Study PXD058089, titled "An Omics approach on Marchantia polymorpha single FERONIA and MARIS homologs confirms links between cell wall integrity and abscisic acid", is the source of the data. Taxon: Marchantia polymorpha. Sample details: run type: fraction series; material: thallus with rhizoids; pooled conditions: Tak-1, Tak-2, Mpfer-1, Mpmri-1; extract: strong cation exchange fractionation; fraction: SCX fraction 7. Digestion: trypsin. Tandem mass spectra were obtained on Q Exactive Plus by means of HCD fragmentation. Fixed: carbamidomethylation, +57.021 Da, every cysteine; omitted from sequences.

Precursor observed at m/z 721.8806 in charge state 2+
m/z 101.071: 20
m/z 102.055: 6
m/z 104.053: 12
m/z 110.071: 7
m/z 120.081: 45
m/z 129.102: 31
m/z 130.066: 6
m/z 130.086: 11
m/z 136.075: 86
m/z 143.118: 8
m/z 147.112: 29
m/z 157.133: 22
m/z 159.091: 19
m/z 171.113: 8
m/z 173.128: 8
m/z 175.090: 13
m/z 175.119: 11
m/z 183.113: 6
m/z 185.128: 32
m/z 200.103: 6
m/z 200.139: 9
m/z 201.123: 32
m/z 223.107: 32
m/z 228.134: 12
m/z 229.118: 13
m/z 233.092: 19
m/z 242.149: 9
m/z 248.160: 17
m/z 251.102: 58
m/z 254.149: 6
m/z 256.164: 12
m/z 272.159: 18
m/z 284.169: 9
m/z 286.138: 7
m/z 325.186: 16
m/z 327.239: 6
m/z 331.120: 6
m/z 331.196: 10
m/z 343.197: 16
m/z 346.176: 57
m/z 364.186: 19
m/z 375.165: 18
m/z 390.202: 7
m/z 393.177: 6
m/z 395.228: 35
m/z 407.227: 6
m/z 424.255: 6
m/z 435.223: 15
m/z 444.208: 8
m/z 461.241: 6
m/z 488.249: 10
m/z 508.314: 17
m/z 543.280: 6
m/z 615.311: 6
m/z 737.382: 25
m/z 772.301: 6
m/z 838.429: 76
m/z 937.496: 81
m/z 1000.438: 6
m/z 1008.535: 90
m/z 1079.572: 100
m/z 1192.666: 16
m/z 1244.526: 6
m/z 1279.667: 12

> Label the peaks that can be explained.
y1 +K: 147.112
y2 +T: 248.160
y3 +F: 395.228
y4 +I: 508.314
y6 +ND: 737.382
y7 +T: 838.429
y8 +V: 937.496
y9 +A: 1008.535
y10 +A: 1079.572
b2 +YS: 251.102
b3 +I: 364.186
b4 +A: 435.223
y1-H2O: 129.102
y1-NH3: 130.086
b2-H2O: 233.092
b3-H2O: 346.176
b5-H2O: 488.249
a2: 223.107
a4: 407.227
internal-AV-CO: 143.118
internal-IA-CO: 157.133
internal-AV: 171.113
internal-SI-CO: 173.128
internal-SI-H2O: 183.113
internal-IA: 185.128
internal-SI: 201.123
internal-DI: 229.118
internal-AAV: 242.149
internal-SIA-H2O: 254.149
internal-IAA: 256.164
internal-SIA: 272.159
internal-SIAA: 343.197
internal-TNDI: 444.208
imm(F): 120.081
imm(Y): 136.075

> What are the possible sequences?
YSIAAVTNDIFTK
Confidence: very high, 99%

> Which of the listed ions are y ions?
y1, y2, y3, y4, y6, y7, y8, y9 and y10.

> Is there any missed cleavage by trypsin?
None present.

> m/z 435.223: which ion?
m/z 435.223 = b4; the first 4 residues (YSIA), charge 1+.